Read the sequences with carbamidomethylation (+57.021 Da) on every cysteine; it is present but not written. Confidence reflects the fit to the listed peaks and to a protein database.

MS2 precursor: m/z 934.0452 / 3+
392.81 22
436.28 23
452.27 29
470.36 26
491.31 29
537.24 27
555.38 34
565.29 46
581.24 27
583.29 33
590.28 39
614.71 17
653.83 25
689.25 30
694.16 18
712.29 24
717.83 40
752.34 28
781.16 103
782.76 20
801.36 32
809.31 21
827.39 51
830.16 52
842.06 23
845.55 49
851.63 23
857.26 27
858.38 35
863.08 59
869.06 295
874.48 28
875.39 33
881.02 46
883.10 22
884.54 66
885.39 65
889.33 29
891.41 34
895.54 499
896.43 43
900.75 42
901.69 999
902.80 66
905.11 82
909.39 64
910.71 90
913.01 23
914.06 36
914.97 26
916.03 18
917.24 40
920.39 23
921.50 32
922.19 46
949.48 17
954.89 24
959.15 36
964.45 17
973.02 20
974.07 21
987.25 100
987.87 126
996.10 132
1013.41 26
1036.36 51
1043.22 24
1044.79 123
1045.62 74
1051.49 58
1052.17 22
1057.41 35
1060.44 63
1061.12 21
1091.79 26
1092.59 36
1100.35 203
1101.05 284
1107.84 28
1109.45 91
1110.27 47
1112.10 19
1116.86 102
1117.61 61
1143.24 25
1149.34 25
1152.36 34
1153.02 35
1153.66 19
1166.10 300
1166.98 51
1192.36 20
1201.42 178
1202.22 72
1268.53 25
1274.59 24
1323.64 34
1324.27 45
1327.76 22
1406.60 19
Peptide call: GPDEAIEDGEEGS(+79.97)EDDAEWVVTKDK (0.99)
Calculated monoisotopic mass: 2799.1284 Da; Error: -5.2 ppm; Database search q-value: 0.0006; Source protein: EH domain-containing protein 2 (Ehd2, Q8BH64); Protein positions: 426-450; Neutral mass: 2799.114 Da; Residues the ladder does not order: G1-E4, G9-E10, E11-V20, T22-K25
Ion assignments:
ion	m/z
p-H3PO4³⁺	901.69
y_20²⁺	1166.10
y_19-H2O²⁺	1100.35
y_21²⁺	1201.42
y_18-H3PO4²⁺	996.10
y_17²⁺	987.87
y_18²⁺	1044.79
y_14-H3PO4²⁺	781.16
y_20-H3PO4²⁺	1116.86
y_19²⁺	1109.45
b_8	827.39
y_5	590.28
b_6	583.29
y_4	491.31
b_10	1013.41
b_13-H3PO4	1268.53
b_7	712.29

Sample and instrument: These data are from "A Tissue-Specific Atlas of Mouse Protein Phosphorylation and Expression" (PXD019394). The sample comes from Mus musculus. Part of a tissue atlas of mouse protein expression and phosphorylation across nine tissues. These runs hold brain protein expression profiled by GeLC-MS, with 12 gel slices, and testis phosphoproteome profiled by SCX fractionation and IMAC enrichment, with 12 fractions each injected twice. The sample: run type: fraction series; material: testis; extract: phosphopeptides, SCX-IMAC enrichment; fraction: 9. The digest was prepared with trypsin. Fragment spectra were generated by CID and measured on LTQ Orbitrap. Low-resolution MS/MS; allow 0.5 m/z on fragment masses.